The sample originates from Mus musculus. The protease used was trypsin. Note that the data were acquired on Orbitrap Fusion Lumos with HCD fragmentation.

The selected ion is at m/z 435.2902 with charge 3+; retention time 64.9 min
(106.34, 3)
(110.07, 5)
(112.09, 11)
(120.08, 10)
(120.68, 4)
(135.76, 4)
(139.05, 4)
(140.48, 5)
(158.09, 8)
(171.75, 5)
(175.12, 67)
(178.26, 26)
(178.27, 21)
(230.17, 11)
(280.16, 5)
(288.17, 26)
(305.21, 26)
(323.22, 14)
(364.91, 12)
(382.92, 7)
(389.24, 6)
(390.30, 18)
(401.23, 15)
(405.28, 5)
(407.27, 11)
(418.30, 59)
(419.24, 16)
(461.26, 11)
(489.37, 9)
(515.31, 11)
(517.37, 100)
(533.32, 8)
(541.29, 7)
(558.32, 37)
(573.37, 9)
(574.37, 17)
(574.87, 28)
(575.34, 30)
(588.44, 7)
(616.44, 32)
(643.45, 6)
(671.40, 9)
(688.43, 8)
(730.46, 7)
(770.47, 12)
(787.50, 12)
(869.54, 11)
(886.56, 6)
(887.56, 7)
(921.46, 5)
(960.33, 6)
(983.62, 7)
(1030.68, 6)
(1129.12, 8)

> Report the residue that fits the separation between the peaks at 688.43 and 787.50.
The peaks are 99.07 apart, matching valine (V) with residue mass 99.07.

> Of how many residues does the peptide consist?
8 residues.

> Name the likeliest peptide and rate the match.
1. [TMTpro]-LVVLPFRR (very strong)

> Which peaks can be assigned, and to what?
mz,ion
112.09,Imm-R-NH3
120.08,Imm-F
158.09,y1-NH3
175.12,y1
288.17,y4^2
305.21,whole tag
390.30,a1
401.23,int PFR
418.30,b1
461.26,y3-NH3
489.37,a2
517.37,b2
558.32,y4-NH3
575.34,y4
588.44,a3
616.44,b3
671.40,y5-NH3
688.43,y5
770.47,y6-NH3
787.50,y6
869.54,y7-NH3
886.56,y7
887.56,y7 13C

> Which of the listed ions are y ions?
y1, y4, y5, y6 and y7.

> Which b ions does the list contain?
b1, b2 and b3.

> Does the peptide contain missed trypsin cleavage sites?
Missed after R7; count 1.